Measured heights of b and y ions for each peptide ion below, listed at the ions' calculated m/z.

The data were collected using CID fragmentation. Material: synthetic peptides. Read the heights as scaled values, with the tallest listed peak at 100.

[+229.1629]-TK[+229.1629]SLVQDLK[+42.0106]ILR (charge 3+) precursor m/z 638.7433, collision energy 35
1. 288.203 = 4 "y(2)"
2. 331.218 = 4 "b(1)"
3. 344.742 = 8 "b(2)++"
4. 388.258 = 19 "b(3)++"
5. 401.287 = 4 "y(3)"
6. 444.800 = 50 "b(4)++"
7. 494.334 = 32 "b(5)++"
8. 558.363 = 16 "b(6)++"
9. 571.393 = 11 "y(4)"
10. 615.877 = 100 "b(7)++"
11. 672.419 = 14 "b(8)++"
12. 684.477 = 67 "y(5)"
13. 688.476 = 1 "b(2)"
14. 757.471 = 86 "b(9)++"
15. 775.508 = 1 "b(3)"
16. 792.506 = 12 "y(11)++"
17. 799.504 = 21 "y(6)"
18. 814.013 = 32 "b(10)++"
19. 870.555 = 15 "b(11)++"
20. 888.592 = 4 "b(4)"
21. 927.562 = 24 "y(7)"
22. 987.660 = 4 "b(5)"
23. 1026.631 = 17 "y(8)"
24. 1115.719 = 1 "b(6)"
25. 1139.715 = 2 "y(9)"
26. 1226.747 = 4 "y(10)"
27. 1230.746 = 1 "b(7)"
28. 1343.830 = 1 "b(8)"

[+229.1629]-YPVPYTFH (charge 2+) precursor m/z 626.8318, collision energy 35
1. 303.145 = 18 "y(2)"
2. 382.192 = 1 "y(6)++"
3. 393.234 = 24 "b(1)"
4. 404.193 = 13 "y(3)"
5. 490.286 = 4 "b(2)"
6. 567.256 = 4 "y(4)"
7. 589.355 = 79 "b(3)"
8. 664.309 = 39 "y(5)"
9. 686.407 = 3 "b(4)"
10. 849.471 = 22 "b(5)"
11. 860.430 = 23 "y(7)"
12. 950.518 = 46 "b(6)"
13. 1097.587 = 100 "b(7)"

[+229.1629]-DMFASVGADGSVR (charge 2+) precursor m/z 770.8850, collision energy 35
1. 345.197 = 25 "b(1)"
2. 361.219 = 1 "y(3)"
3. 418.241 = 97 "y(4)"
4. 459.736 = 4 "y(10)++"
5. 476.238 = 17 "b(2)"
6. 533.268 = 5 "y(5)"
7. 598.790 = 8 "y(12)++"
8. 604.305 = 3 "y(6)"
9. 623.306 = 23 "b(3)"
10. 661.326 = 19 "y(7)"
11. 694.343 = 27 "b(4)"
12. 760.395 = 5 "y(8)"
13. 781.375 = 17 "b(5)"
14. 847.427 = 17 "y(9)"
15. 880.444 = 15 "b(6)"
16. 918.464 = 20 "y(10)"
17. 937.465 = 9 "b(7)"
18. 1008.502 = 9 "b(8)"
19. 1065.532 = 18 "y(11)"
20. 1123.529 = 100 "b(9)"
21. 1180.551 = 3 "b(10)"
22. 1196.573 = 21 "y(12)"
23. 1267.583 = 5 "b(11)"
24. 1366.651 = 9 "b(12)"

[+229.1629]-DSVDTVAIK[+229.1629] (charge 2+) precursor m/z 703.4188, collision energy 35
1. 345.197 = 23 "b(1)"
2. 376.276 = 45 "y(1)"
3. 432.229 = 16 "b(2)"
4. 489.360 = 27 "y(2)"
5. 531.298 = 15 "b(3)"
6. 560.397 = 44 "y(3)"
7. 646.325 = 100 "b(4)"
8. 659.465 = 14 "y(4)"
9. 747.372 = 19 "b(5)"
10. 760.513 = 80 "y(5)"
11. 846.441 = 25 "b(6)"
12. 875.540 = 24 "y(6)"
13. 917.478 = 38 "b(7)"
14. 974.608 = 8 "y(7)"
15. 1030.562 = 23 "b(8)"
16. 1061.640 = 22 "y(8)"

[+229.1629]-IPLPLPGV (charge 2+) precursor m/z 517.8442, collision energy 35
1. 272.160 = 76 "y(3)"
2. 343.254 = 2 "b(1)"
3. 482.297 = 10 "y(5)"
4. 553.391 = 12 "b(3)"
5. 692.434 = 2 "y(7)"
6. 763.528 = 100 "b(5)"

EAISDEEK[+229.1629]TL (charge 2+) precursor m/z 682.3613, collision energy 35
1. 201.087 = 3 "b(2)"
2. 233.150 = 8 "y(2)"
3. 314.171 = 8 "b(3)"
4. 401.203 = 4 "b(4)"
5. 424.750 = 2 "y(5)++"
6. 482.263 = 3 "y(6)++"
7. 516.230 = 7 "b(5)"
8. 525.779 = 15 "y(7)++"
9. 566.290 = 53 "b(8)++"
10. 582.321 = 22 "y(8)++"
11. 590.407 = 32 "y(3)"
12. 616.814 = 100 "b(9)++"
13. 617.840 = 33 "y(9)++"
14. 645.273 = 9 "b(6)"
15. 719.450 = 21 "y(4)"
16. 774.315 = 9 "b(7)"
17. 848.493 = 17 "y(5)"
18. 963.520 = 16 "y(6)"
19. 1050.552 = 42 "y(7)"
20. 1131.573 = 9 "b(8)"
21. 1163.636 = 2 "y(8)"

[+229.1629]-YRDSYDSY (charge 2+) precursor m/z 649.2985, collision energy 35
1. 269.113 = 1 "y(2)"
2. 376.200 = 1 "b(4)++"
3. 457.732 = 2 "b(5)++"
4. 515.246 = 100 "b(6)++"
5. 549.335 = 2 "b(2)"
6. 558.762 = 7 "b(7)++"
7. 634.235 = 2 "y(5)"
8. 664.362 = 5 "b(3)"
9. 1029.484 = 2 "b(6)"

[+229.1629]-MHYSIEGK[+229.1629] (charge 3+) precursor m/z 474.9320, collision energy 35
1. 217.152 = 1 "y(2)++"
2. 249.638 = 6 "b(2)++"
3. 281.674 = 2 "y(3)++"
4. 331.170 = 16 "b(3)++"
5. 338.216 = 10 "y(4)++"
6. 361.211 = 5 "b(1)"
7. 374.686 = 84 "b(4)++"
8. 376.276 = 22 "y(1)"
9. 381.732 = 2 "y(5)++"
10. 431.228 = 21 "b(5)++"
11. 433.297 = 100 "y(2)"
12. 463.263 = 27 "y(6)++"
13. 495.749 = 61 "b(6)++"
14. 498.270 = 33 "b(2)"
15. 524.260 = 13 "b(7)++"
16. 531.793 = 5 "y(7)++"
17. 562.340 = 89 "y(3)"
18. 661.333 = 10 "b(3)"
19. 675.424 = 22 "y(4)"
20. 748.365 = 14 "b(4)"
21. 762.456 = 10 "y(5)"
22. 861.449 = 4 "b(5)"

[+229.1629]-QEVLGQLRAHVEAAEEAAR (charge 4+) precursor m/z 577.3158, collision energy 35
1. 175.119 = 2 "y(1)"
2. 246.156 = 2 "y(2)"
3. 317.193 = 9 "y(3)"
4. 358.229 = 1 "b(1)"
5. 446.236 = 19 "y(4)"
6. 454.600 = 22 "b(10)+++"
7. 473.235 = 3 "y(9)++"
8. 487.623 = 26 "b(11)+++"
9. 530.637 = 91 "b(12)+++"
10. 536.613 = 4 "y(15)+++"
11. 554.316 = 75 "b(13)+++"
12. 586.340 = 9 "b(3)"
13. 607.331 = 2 "y(17)+++"
14. 612.867 = 9 "b(9)++"
15. 621.009 = 19 "b(15)+++"
16. 646.315 = 20 "y(6)"
17. 655.334 = 2 "y(12)++"
18. 664.023 = 12 "b(16)+++"
19. 681.396 = 100 "b(10)++"
20. 687.702 = 5 "b(17)+++"
21. 699.424 = 5 "b(4)"
22. 711.876 = 5 "y(13)++"
23. 717.353 = 36 "y(7)"
24. 730.930 = 16 "b(11)++"
25. 756.445 = 1 "b(5)"
26. 775.905 = 4 "y(14)++"
27. 795.452 = 12 "b(12)++"
28. 804.416 = 15 "y(15)++"
29. 830.970 = 4 "b(13)++"
30. 846.395 = 16 "y(8)"
31. 860.958 = 5 "y(16)++"
32. 866.489 = 5 "b(14)++"
33. 931.010 = 1 "b(15)++"
34. 945.464 = 1 "y(9)"